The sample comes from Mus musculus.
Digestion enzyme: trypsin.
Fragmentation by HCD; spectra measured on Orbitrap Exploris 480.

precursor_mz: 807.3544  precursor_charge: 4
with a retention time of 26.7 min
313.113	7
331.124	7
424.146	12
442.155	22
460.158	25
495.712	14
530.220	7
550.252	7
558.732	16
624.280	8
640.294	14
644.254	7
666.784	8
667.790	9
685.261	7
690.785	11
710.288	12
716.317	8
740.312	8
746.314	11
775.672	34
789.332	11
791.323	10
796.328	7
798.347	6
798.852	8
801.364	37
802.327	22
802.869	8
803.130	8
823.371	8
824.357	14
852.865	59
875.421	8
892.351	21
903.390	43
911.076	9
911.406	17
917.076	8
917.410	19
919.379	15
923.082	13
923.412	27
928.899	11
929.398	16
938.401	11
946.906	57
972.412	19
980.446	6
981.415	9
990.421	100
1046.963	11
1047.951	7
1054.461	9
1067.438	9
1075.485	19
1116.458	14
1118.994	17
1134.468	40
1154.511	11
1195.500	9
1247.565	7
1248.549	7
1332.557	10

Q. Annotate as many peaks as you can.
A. {"b(4)-H2O+": 313.113, "b(4)+": 331.124, "b(5)-H2O+": 442.155, "y(5)+": 550.252, "b(7)+": 644.254, "y(11)++": 666.784, "y(6)+": 710.288, "y(12)++": 716.317, "b(8)+": 791.323, "y(7)+": 823.371, "y(14)++": 824.357, "y(15)++": 852.865, "y(16)++": 903.390, "b(9)+": 919.379, "y(26)+++": 923.082, "y(26)+++ isotope": 923.412, "y(8)+": 938.401, "y(17)++": 946.906, "b(10)-H2O+": 972.412, "y(18)-H2O++": 981.415, "b(10)+": 990.421, "y(19)++": 1046.963, "y(9)+": 1067.438, "y(20)++": 1075.485, "b(12)-H2O+": 1116.458, "y(21)++": 1118.994, "b(12)+": 1134.468, "y(22)++": 1154.511, "y(10)+": 1195.500, "b(13)+": 1247.565, "y(11)+": 1332.557}

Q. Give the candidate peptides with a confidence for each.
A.
  N(deam)GGTEPSFQASGLSSTGSEVHQEDIC(cam)SNSSR, 95%

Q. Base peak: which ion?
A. m/z 990.421: b(10)+, the first 10 residues (NGGTEPSFQA), charge 1+.

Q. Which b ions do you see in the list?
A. b4, b7, b8, b9, b10, b12 and b13.

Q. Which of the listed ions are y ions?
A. y5, y6, y7, y8, y9, y10, y11, y12, y14, y15, y16, y17, y19, y20, y21, y22 and y26.